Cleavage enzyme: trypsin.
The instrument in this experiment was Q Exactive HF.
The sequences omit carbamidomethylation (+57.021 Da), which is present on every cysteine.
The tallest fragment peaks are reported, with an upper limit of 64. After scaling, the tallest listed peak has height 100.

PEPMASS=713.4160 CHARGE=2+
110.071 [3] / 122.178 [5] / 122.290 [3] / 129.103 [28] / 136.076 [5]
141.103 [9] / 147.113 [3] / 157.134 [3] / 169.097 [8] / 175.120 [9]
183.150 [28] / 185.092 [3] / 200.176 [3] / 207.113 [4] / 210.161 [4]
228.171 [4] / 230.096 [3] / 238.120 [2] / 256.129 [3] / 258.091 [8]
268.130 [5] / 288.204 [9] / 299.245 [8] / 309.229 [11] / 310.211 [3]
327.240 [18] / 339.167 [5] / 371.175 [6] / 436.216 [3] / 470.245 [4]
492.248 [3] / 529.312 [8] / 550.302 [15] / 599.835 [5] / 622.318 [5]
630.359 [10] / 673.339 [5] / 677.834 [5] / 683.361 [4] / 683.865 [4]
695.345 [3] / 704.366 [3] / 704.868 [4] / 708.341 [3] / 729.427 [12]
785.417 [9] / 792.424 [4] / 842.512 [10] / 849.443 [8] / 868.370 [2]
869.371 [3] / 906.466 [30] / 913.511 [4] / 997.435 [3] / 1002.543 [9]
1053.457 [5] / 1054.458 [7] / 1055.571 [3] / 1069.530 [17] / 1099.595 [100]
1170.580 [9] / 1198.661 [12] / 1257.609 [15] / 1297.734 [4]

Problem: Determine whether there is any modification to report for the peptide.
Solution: Negative.

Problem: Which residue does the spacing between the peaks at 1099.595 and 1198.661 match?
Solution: The match is valine (V): gap 99.066, residue mass 99.068.

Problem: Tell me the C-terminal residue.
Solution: The residue is arginine (R).

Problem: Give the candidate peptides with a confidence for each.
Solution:
1. KVVPCLVTPVTGR (prob. 99%)

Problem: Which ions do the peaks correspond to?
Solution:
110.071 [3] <unassigned> / 122.178 [5] <unassigned> / 122.290 [3] <unassigned> / 129.103 [28] <unassigned> / 136.076 [5] <unassigned>
141.103 [9] <unassigned> / 147.113 [3] <unassigned> / 157.134 [3] <unassigned> / 169.097 [8] <unassigned> / 175.120 [9] <y1>
183.150 [28] <unassigned> / 185.092 [3] <unassigned> / 200.176 [3] <a2> / 207.113 [4] <unassigned> / 210.161 [4] <b2-H2O>
228.171 [4] <b2> / 230.096 [3] <internal PC-CO> / 238.120 [2] <unassigned> / 256.129 [3] <unassigned> / 258.091 [8] <internal PC>
268.130 [5] <unassigned> / 288.204 [9] <unassigned> / 299.245 [8] <a3> / 309.229 [11] <b3-H2O> / 310.211 [3] <b3-NH3>
327.240 [18] <b3> / 339.167 [5] <unassigned> / 371.175 [6] <internal PCL> / 436.216 [3] <unassigned> / 470.245 [4] <internal VPCL>
492.248 [3] <unassigned> / 529.312 [8] <y5> / 550.302 [15] <y10^2> / 599.835 [5] <y11^2> / 622.318 [5] <unassigned>
630.359 [10] <y6> / 673.339 [5] <unassigned> / 677.834 [5] <unassigned> / 683.361 [4] <unassigned> / 683.865 [4] <unassigned>
695.345 [3] <unassigned> / 704.366 [3] <unassigned> / 704.868 [4] <unassigned> / 708.341 [3] <unassigned> / 729.427 [12] <y7>
785.417 [9] <unassigned> / 792.424 [4] <unassigned> / 842.512 [10] <y8> / 849.443 [8] <unassigned> / 868.370 [2] <unassigned>
869.371 [3] <unassigned> / 906.466 [30] <unassigned> / 913.511 [4] <unassigned> / 997.435 [3] <unassigned> / 1002.543 [9] <y9>
1053.457 [5] <unassigned> / 1054.458 [7] <unassigned> / 1055.571 [3] <unassigned> / 1069.530 [17] <unassigned> / 1099.595 [100] <y10>
1170.580 [9] <unassigned> / 1198.661 [12] <y11> / 1257.609 [15] <unassigned> / 1297.734 [4] <y12>

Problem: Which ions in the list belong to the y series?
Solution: y1, y5, y6, y7, y8, y9, y10, y11 and y12.